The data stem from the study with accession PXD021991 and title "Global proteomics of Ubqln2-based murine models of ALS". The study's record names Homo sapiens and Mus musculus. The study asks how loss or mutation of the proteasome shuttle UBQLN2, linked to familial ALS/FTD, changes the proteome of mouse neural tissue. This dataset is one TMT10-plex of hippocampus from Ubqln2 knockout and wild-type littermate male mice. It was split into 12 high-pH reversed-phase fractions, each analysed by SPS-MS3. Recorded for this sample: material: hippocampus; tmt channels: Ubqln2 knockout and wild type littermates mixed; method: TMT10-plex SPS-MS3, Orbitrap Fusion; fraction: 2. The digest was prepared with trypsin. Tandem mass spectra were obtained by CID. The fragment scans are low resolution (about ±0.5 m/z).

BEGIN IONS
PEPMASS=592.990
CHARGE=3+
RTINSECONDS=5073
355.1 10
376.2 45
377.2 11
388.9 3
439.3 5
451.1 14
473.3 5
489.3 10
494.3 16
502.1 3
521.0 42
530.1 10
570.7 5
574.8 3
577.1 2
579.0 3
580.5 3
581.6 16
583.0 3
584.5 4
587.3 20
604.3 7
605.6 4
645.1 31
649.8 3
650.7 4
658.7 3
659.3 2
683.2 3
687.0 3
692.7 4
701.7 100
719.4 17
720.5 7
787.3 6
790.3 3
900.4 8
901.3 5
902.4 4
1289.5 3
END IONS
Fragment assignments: y(1) +K(tmt) at 376.2, y(2) +L at 489.3, y(3) +D at 604.3, y(4) +D at 719.4, y(5) +A at 790.3, y(6)++ +S at 439.3, b(2) +(tmt)-N(deam)Q at 473.3, b(3) +W at 659.3, b(4) +Q at 787.3, b(5) +L at 900.4, b(5)++ at 451.1, b(6)++ +S at 494.3, b(7)++ +A at 530.1, b(9)++ +DD at 645.1, b(10)++ +L at 701.7, b(7)-H2O++ at 521.0, y(1) isotope at 377.2, y(4) isotope at 720.5, b(5) isotope at 901.3
Top hit: (tmt)-N(deam)QWQLSADDLK(tmt)
Reliability: 65%
Other possibilities: (tmt)-NQ(deam)WQLSADDLK(tmt) (30%)
The fragments leave the site open.